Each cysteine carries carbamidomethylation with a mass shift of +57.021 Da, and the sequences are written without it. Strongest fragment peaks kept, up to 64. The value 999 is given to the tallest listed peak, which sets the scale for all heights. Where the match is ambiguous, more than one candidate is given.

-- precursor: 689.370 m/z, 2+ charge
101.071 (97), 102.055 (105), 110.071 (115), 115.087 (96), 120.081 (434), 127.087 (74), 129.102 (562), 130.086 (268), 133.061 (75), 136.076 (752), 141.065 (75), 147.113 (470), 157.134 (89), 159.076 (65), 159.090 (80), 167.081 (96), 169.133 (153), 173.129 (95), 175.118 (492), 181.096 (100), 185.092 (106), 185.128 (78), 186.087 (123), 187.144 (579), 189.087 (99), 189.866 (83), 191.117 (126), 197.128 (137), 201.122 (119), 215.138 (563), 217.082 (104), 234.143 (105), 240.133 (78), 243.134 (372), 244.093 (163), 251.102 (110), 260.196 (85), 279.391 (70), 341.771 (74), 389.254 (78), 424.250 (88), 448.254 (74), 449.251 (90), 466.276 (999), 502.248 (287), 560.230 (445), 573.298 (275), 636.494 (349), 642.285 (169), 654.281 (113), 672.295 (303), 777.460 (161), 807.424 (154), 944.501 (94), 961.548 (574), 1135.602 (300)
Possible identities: {"IESSPSPTIPPPR": "good, 90%"}
PTMs: none; Molecular formula: C61H100N16O20; Bond coverage: 5 of 12; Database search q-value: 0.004; Protein match: Plastid lipid-associated protein/fibrillin conserved domain-containing protein (PHATRDRAFT_49943, B7GCE0); Measured neutral mass: 1376.725 Da; Order taken from the database: I1-E2, P5-S6, P7-I9
Fragment matches:
m/z 102.055: immonium E
m/z 175.118: y1
m/z 215.138: a2
m/z 243.134: b2
m/z 449.251: y4-NH3
m/z 466.276: y4
m/z 777.460: y7
m/z 961.548: y9
m/z 1135.602: y11

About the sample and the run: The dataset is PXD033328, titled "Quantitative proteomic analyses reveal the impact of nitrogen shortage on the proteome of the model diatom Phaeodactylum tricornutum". The sample was sourced from Phaeodactylum tricornutum. Conditions of this sample: strain: Pt1 CCMP2561; material: cells; time: 7 days. Cleaved with trypsin. The instrument was Q Exactive HF, and the fragmentation method was HCD.